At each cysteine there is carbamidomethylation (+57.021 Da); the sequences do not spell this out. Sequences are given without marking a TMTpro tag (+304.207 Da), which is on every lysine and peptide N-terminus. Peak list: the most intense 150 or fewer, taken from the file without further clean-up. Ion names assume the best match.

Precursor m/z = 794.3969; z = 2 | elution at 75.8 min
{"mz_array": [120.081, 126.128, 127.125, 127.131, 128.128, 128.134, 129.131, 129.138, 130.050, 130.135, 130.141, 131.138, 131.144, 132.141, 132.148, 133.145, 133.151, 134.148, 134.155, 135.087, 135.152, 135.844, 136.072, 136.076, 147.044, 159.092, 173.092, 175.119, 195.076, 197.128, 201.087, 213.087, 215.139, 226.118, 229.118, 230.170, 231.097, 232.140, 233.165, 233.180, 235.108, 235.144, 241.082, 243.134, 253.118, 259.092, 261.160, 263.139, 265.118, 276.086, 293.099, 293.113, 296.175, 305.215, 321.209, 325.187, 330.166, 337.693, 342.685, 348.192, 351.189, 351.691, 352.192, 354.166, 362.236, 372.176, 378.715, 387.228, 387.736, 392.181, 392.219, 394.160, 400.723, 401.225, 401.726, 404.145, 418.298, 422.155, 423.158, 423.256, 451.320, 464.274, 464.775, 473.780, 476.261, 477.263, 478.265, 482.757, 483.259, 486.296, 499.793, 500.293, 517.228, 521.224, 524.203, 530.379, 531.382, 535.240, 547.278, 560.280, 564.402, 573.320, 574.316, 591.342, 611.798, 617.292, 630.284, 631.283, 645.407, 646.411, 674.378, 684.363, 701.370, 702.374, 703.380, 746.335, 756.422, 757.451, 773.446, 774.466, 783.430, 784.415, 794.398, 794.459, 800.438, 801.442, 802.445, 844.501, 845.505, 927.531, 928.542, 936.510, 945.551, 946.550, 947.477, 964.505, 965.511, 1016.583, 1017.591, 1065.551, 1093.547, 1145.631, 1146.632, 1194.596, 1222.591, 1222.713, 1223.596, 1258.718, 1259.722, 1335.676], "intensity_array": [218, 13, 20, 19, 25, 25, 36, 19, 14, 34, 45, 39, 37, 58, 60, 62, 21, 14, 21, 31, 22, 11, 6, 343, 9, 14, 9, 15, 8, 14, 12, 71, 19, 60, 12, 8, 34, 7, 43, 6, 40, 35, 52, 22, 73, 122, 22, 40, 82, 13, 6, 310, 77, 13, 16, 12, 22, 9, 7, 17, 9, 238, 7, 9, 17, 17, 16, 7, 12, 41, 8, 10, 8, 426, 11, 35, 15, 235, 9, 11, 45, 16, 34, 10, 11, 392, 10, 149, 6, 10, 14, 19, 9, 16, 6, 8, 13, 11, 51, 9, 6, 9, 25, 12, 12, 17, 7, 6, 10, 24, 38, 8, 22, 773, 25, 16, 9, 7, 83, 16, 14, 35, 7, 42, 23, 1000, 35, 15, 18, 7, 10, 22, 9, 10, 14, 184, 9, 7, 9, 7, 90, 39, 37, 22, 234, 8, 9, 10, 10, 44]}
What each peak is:
ion	m/z
y(2) +FS	253.12
b(1) +G	362.24
b(2) +D	477.26
b(3) +P	574.32
b(4) +Q	702.37
b(5) +V	801.44
b(6) +Y	964.51
b(7) +E	1093.55
b(8) +E	1222.59
b(9) +L	1335.68
y(2)-H2O	235.11
y(3)-H2O	348.19
b(4)-H2O	684.36
b(5)-H2O	783.43
b(5)-NH3	784.42
b(6)-NH3	947.48
a(4)	674.38
a(5)	773.45
a(6)	936.51
a(7)	1065.55
a(8)	1194.60
prec^2	794.40
internal DP	213.09
internal EL-CO	215.14
internal PQ	226.12
internal EE-CO	231.10
internal LF-CO	233.17
internal VY-CO	235.14
internal EE-H2O	241.08
internal EL	243.13
internal EE	259.09
internal LF	261.16
internal VY	263.14
internal YE-CO	265.12
internal YE	293.11
internal PQV	325.19
internal EEL-H2O	354.17
internal EEL	372.18
internal VYE	392.18
internal YEE-H2O	404.15
internal YEE	422.16
internal VYEE	521.22
internal YEEL	535.24
internal PQVYE	617.29
internal PQVYEE	746.34
F immonium	120.08
Y immonium	136.08
whole tag	305.22
reporter ion	126.13
reporter ion	127.13
reporter ion	127.13
reporter ion	128.13
reporter ion	128.13
reporter ion	129.13
reporter ion	129.14
reporter ion	130.14
reporter ion	130.14
reporter ion	131.14
reporter ion	131.14
reporter ion	132.14
reporter ion	132.15
reporter ion	133.15
reporter ion	133.15
reporter ion	134.15
reporter ion	134.16
reporter ion	135.15
internal YEE isotope	423.16
b(2) isotope	478.27
b(4) isotope	703.38
b(5) isotope	802.45
b(6) isotope	965.51
b(8) isotope	1223.60
Candidate: GDPQVYEELFS, very high, 99%
Molecular formula: C66[13C]7H107N13[15N]2O24
Precursor error: +0.2 ppm
Intensity explained: 75%
Bond coverage: 9 of 10
Organism: Mus musculus
Measured neutral mass: 1586.779 Da
Termini: one end was not made by the enzyme

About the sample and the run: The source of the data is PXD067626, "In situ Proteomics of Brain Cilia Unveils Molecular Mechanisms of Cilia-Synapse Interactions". The sample material stems from Mus musculus. Sample conditions: extract: streptavidin-enriched biotinylated proteins; fraction: fraction 2. Digestion enzyme: trypsin. Fragmentation mode: HCD.